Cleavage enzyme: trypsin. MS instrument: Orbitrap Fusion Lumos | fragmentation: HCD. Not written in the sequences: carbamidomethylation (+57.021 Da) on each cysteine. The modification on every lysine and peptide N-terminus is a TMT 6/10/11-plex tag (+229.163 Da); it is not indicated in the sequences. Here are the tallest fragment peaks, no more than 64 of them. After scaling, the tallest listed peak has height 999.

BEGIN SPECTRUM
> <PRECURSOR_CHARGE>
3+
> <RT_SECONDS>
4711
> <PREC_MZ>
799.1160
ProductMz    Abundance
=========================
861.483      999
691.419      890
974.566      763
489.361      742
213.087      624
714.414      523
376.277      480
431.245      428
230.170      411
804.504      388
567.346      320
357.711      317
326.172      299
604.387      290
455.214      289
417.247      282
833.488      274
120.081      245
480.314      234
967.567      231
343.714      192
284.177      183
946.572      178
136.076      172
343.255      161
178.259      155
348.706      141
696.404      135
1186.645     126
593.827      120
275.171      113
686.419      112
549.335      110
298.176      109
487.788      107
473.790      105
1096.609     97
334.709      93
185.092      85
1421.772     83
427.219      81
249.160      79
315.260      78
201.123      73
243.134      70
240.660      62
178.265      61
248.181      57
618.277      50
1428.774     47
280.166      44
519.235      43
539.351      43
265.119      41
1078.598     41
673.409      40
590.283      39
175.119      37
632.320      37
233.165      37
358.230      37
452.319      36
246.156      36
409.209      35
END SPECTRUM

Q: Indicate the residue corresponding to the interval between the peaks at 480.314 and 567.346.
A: The gap amounts to 87.032; the matching residue is serine (S) at residue mass 87.032.

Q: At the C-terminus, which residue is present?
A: Lysine, written K.

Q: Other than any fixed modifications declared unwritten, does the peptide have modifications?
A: No modification to report.

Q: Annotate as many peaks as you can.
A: 376.277 [y1 +K], 489.361 [y2 +L], 604.387 [y3 +D], 691.419 [y4 +S], 804.504 [y5 +L], 967.567 [y6 +Y], 1096.609 [y7 +E], 1421.772 [y10 +PDI], 343.255 [b1 +I], 480.314 [b2 +H], 240.660 [b2^2+], 567.346 [b3 +S], 284.177 [b3^2+], 714.414 [b4 +F], 357.711 [b4^2+], 861.483 [b5 +F], 431.245 [b5^2+], 974.566 [b6 +I], 487.788 [b6^2+], 1186.645 [b8 +PD], 593.827 [b8^2+], 1428.774 [b10 +IE], 673.409 [y4-18], 1078.598 [y7-18], 549.335 [b3-18], 275.171 [b3-18^2+], 696.404 [b4-18], 348.706 [b4-18^2+], 315.260 [a1], 452.319 [a2], 539.351 [a3], 686.419 [a4], 833.488 [a5], 946.572 [a6], 185.092 [internal PD-28], 201.123 [internal LS], 213.087 [internal PD], 243.134 [internal IE], 326.172 [internal IPD], 455.214 [internal PDIE], 519.235 [internal HSFF], 618.277 [internal PDIEY], 120.081 [immonium F], 136.076 [immonium Y], 230.170 [tag ion]

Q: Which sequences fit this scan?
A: IHSFFIPDIEYLSDLK (0.99)